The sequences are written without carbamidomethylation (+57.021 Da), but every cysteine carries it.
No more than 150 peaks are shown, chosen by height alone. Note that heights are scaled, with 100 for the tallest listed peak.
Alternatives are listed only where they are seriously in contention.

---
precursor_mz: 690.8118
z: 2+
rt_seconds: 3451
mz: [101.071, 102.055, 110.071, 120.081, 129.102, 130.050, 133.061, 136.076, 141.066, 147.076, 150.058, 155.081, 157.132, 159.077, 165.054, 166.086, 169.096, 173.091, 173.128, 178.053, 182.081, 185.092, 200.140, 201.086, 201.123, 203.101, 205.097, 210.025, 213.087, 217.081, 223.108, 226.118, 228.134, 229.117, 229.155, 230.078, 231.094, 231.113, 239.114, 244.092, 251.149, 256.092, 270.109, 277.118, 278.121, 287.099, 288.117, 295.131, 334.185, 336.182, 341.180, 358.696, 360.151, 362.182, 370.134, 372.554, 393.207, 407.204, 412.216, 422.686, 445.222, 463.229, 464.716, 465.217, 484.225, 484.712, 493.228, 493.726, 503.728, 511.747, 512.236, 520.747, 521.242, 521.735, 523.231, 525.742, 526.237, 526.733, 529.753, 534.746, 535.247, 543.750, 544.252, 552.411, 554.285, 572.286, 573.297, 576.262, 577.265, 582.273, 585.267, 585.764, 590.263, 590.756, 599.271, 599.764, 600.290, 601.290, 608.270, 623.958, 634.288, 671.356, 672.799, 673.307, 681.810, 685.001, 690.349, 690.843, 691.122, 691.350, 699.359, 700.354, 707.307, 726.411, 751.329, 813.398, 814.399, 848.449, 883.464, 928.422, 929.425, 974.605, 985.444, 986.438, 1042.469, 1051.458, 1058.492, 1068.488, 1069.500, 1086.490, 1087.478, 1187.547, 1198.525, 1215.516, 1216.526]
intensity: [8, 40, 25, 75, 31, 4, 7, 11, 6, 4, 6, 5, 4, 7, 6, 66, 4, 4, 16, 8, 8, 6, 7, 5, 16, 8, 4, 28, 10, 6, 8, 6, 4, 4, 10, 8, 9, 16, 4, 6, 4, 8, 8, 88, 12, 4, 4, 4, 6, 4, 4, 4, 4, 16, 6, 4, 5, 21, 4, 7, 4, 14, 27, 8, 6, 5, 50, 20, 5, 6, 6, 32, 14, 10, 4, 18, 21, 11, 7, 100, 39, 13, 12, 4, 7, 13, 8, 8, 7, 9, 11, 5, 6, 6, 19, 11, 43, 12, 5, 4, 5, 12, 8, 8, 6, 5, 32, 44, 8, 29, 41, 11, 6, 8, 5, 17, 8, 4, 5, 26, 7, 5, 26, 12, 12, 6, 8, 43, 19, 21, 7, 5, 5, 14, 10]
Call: [Gln->pyro-Glu]-QLHTHVNDGTEF 0.99
Formula: C60H85N17O21 | Theoretical neutral mass: 1379.6106 Da | Error: -1.1 ppm | Source protein: Non-selective voltage-gated ion channel VDAC3 (VDAC3, Q9Y277) | Neutral mass: 1379.609 Da
Peaks accounted for:
Q immonium 101.07
E immonium 102.06
H immonium 110.07
F immonium 120.08
internal GT-18 141.07
internal GT 159.08
y1 166.09
internal ND 230.08
internal HT 239.11
internal LH 251.15
internal GTE-18 270.11
y2-18 277.12
y2-18 isotope 278.12
internal NDG 287.10
internal GTE 288.12
y2 295.13
a3 334.19
b6-18(2+) 341.18
b3 362.18
b7(2+) 407.20
b4-18 445.22
b4 463.23
b8(2+) 464.72
b8(2+) isotope 465.22
b9-18(2+) 484.23
b9-17(2+) 484.71
b9(2+) 493.23
b9(2+) isotope 493.73
b10-18(2+) 534.75
b10-18(2+) isotope 535.25
b10(2+) 543.75
b10(2+) isotope 544.25
b5-18 582.27
b11-18(2+) 599.27
b11-17(2+) 599.76
b5 600.29
b5 isotope 601.29
b11(2+) 608.27
a6 671.36
precursor-18(2+) 681.81
b6 699.36
b7 813.40
b7 isotope 814.40
b8 928.42
b8 isotope 929.43
b9 985.44
a10 1058.49
b10-18 1068.49
b10-18 isotope 1069.50
b10 1086.49
a11 1187.55
b11-17 1198.53
b11 1215.52
b11 isotope 1216.53

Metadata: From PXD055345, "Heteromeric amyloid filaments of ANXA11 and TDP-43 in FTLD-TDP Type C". The analysed material came from Homo sapiens. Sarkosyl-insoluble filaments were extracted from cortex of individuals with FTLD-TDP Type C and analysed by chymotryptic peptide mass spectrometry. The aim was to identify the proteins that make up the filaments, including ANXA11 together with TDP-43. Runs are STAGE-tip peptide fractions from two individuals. Sample conditions: material: prefrontal cortex, sarkosyl-insoluble filament extract; clinical group: FTLD-TDP type C; extract: sarkosyl-insoluble, chymotrypsin digest; fraction: 1. Peptides were generated by digestion with chymotrypsin. MS/MS on Q Exactive Plus, fragmentation by HCD.